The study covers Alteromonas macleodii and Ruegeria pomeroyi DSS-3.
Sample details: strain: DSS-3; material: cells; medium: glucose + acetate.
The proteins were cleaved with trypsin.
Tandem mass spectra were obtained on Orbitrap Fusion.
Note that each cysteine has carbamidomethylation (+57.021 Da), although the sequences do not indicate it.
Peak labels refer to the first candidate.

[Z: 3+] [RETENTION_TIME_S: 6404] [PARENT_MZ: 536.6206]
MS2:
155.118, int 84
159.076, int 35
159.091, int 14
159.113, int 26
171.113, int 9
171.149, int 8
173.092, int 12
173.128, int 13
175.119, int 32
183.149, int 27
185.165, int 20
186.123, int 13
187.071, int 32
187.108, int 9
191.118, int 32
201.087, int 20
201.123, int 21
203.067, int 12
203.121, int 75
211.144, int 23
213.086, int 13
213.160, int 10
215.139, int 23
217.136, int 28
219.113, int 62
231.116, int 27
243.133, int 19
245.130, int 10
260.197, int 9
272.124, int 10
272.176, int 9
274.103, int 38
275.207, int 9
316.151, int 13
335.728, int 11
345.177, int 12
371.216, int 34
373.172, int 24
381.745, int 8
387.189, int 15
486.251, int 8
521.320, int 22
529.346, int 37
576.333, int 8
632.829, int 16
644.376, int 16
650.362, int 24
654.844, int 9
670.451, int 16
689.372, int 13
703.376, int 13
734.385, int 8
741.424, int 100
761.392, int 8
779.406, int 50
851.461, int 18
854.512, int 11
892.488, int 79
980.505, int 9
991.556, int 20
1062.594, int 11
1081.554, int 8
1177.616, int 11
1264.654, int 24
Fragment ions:
ion	m/z
y2-NH3	201.123
a2	203.121
b2	231.116
internal SDA	274.103
internal ISD	316.151
internal SDAV	373.172
internal ISDA	387.189
y4	521.320
y11^2	632.829
y5	650.362
y12^2	689.372
y6-H2O	761.392
y6	779.406
y7	892.488
y8	991.556
y9	1062.594
y10	1177.616
y11	1264.654
Best hit: VMISDAVLEEFRAK
ID confidence: very high, 99%
Precursor error: +0.7 ppm; Explained intensity: 34%; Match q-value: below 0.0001; Residues the ladder does not order: V1-M2, F11-K14